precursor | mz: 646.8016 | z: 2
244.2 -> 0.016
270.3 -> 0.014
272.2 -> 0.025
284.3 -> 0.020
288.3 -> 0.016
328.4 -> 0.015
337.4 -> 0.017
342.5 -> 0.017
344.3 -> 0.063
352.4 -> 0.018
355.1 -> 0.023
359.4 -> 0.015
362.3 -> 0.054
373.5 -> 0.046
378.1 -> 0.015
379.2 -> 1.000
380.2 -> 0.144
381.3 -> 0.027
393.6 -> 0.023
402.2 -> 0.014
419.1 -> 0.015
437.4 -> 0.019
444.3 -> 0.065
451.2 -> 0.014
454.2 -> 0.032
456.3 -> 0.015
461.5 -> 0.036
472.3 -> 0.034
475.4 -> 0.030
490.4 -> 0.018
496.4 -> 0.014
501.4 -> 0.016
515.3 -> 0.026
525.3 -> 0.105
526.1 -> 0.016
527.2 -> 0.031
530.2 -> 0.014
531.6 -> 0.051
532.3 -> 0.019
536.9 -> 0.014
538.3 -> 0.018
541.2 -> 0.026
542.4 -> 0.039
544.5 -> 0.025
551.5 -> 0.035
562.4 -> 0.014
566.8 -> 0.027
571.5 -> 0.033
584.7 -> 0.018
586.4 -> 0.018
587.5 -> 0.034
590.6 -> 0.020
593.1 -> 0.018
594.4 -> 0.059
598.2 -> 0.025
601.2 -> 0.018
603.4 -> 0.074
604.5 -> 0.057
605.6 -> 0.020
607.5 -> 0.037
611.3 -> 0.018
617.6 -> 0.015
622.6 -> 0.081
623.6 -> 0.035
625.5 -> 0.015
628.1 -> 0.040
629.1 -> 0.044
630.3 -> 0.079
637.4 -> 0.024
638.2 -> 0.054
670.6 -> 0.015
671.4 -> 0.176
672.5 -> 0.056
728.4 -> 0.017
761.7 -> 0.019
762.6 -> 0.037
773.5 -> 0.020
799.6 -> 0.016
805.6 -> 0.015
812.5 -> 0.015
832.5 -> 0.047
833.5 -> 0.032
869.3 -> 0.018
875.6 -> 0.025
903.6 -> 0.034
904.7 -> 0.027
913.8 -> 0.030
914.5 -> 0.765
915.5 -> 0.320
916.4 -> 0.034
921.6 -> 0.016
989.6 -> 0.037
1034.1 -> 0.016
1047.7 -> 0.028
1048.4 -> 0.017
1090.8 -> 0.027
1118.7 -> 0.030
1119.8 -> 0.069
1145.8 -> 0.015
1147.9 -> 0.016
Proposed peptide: (cam)-ADEAARAGDGFR (0.75) / none of these (0.25)
Observed mass: 1291.589 Da
Fragment annotation: y(3) at 379.2, b(9) at 914.5, b(9)+i at 915.5, b(6) at 671.4, y(3)+i at 380.2, y(10)^2 at 525.3, y(6) at 622.6, b(4) at 444.3, b(6)+i at 672.5, y(3)-NH3 at 362.3, y(8)-NH3 at 832.5, y(6)+i at 623.6, y(9)-NH3 at 903.6, y(8)-NH3+i at 833.5, b(11) at 1118.7, b(5) at 515.3, b(3)-H2O at 355.1

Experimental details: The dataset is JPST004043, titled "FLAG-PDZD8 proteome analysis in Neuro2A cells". The sample was taken from Mus musculus. Recorded for this sample: strain: Neuro2A; material: anti-FLAG immunoprecipitate from whole cell extract; extract: anti-FLAG affinity purification, SDS-PAGE. The enzyme used for digestion was trypsin. Run on LTQ Orbitrap. Fragments were measured at unit resolution, so match them within 0.5 m/z.